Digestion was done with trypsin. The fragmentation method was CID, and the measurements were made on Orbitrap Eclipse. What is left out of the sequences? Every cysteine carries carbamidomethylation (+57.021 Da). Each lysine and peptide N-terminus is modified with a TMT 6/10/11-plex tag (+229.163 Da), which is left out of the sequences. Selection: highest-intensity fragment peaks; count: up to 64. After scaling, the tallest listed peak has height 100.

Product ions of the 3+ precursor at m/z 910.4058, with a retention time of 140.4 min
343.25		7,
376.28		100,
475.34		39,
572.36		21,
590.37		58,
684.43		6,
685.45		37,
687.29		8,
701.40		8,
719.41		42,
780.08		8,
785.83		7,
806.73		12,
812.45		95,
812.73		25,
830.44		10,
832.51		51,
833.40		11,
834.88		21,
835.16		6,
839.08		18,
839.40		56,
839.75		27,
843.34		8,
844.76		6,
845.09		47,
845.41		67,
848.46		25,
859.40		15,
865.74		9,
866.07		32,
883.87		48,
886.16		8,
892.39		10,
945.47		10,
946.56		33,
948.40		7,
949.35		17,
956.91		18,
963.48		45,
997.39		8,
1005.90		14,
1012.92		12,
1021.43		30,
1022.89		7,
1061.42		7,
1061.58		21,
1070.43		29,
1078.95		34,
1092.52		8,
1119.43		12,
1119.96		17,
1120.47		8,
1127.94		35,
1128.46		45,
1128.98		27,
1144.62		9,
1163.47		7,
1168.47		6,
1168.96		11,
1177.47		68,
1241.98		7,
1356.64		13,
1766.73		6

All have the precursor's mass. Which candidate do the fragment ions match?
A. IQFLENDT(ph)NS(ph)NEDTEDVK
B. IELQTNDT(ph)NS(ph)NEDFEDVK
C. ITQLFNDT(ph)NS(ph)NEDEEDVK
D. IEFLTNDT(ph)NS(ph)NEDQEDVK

C, peptide ITQLFNDT(ph)NS(ph)NEDEEDVK. Matched b and y ions by option: 5 for A, 5 for B, 18 for C and 5 for D.

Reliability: very high, 99%
Explained peaks: 343.25: b(1), 376.28: y(1), 475.34: y(2), 572.36: b(3), 590.37: y(3), 685.45: b(4), 687.29: y(9)^2, 701.40: y(4)-H2O, 719.41: y(4), 785.83: y(11)-H3PO4^2, 830.44: y(5)-H2O, 832.51: b(5), 843.34: y(12)-H3PO4^2, 848.46: y(5), 945.47: y(6)-H2O, 946.56: b(6), 949.35: y(13)^2, 963.48: y(6), 1022.89: y(14)^2, 1061.58: b(7), 1070.43: y(15)-H2O^2, 1092.52: y(7), 1144.62: b(8)-H3PO4, 1356.64: b(9), 1766.73: b(12)